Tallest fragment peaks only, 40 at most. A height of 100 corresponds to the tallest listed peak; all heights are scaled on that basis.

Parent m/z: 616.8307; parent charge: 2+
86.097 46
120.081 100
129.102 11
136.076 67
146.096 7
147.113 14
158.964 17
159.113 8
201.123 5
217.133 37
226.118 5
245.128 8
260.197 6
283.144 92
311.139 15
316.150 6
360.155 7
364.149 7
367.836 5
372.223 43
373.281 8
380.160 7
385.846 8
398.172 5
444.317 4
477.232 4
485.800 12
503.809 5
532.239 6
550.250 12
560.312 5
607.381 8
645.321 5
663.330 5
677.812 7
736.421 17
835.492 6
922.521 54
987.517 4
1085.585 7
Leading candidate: FYSVEYALLK (0.99)
Mods: none; Mass error: -1.6 ppm; Share of listed intensity explained: 70%; Backbone bonds with an ion: 9 of 9; Order taken from the database: none
Fragment assignments: 147.11 (y1); 260.20 (y2); 373.28 (y3); 444.32 (y4); 607.38 (y5); 736.42 (y6); 835.49 (y7); 922.52 (y8); 1085.59 (y9); 311.14 (b2); 398.17 (b3); 129.10 (y1-H2O); 380.16 (b3-H2O); 283.14 (a2); 316.15 (int. SVE); 364.15 (int. EYA); 477.23 (int. EYAL); 86.10 (immonium L/I); 120.08 (immonium F); 136.08 (immonium Y)

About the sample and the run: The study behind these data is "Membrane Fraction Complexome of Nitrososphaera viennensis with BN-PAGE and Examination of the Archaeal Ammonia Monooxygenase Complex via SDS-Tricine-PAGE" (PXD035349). The sample was taken from Nitrososphaera viennensis EN76. Sample conditions: strain: EN76; material: membrane fraction; medium: freshwater medium with ammonium chloride and pyruvate; setting: continuous bioreactor culture; extract: n-dodecyl-beta-D-maltoside solubilised membrane proteins, gel bands. Protein cleavage by trypsin. Recorded on Q Exactive HF. Fragment m/z values are singly charged equivalents where a charge could be assigned, and as recorded otherwise.